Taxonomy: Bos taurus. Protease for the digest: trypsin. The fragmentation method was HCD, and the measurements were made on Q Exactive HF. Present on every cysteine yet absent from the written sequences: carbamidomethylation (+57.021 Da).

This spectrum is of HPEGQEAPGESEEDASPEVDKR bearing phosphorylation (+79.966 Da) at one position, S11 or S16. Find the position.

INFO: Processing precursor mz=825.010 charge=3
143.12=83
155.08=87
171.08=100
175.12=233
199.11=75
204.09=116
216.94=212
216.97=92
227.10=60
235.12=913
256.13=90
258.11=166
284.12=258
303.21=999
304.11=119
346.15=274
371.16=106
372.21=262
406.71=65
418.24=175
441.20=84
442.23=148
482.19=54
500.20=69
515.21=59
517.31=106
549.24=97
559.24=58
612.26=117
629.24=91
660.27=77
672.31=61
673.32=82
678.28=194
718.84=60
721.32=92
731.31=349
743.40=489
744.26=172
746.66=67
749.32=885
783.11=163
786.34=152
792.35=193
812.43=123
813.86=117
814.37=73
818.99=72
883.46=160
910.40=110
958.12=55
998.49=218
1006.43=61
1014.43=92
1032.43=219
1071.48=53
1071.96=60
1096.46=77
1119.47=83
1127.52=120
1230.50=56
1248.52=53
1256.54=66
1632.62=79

The modification must be on S16, not on S11, to fit y7 at 910.40, y9 at 1096.46 and b12 at 1248.52. Site assignment: S16 (HPEGQEAPGESEEDAS[Phospho]PEVDKR).

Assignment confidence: 0.99
Assignments: 175.12: y1, 303.21: y2, 418.24: y3, 517.31: y4, 743.40: y6, 372.21: y6(2+), 910.40: y7, 1096.46: y9, 235.12: b2, 549.24: b5, 678.28: b6, 749.32: b7, 1032.43: b10, 1119.47: b11, 1248.52: b12, 812.43: y7-H3PO4, 406.71: y7-H3PO4(2+), 883.46: y8-H3PO4, 442.23: y8-H3PO4(2+), 998.49: y9-H3PO4, 1127.52: y10-H3PO4, 672.31: y12-H3PO4(2+), 813.86: y15-H3PO4(2+), 346.15: b3-H2O, 660.27: b6-H2O, 731.31: b7-H2O, 1014.43: b10-H2O, 1230.50: b12-H2O, 792.35: precursor-H3PO4(3+), 155.08: internal PG, 199.11: internal PE-CO, 227.10: internal PE, 258.11: internal QE, 284.12: internal PEG, 371.16: internal PGES, 441.20: internal PEVD, 500.20: internal PGESE, 612.26: internal PEGQEA, 629.24: internal PGESEE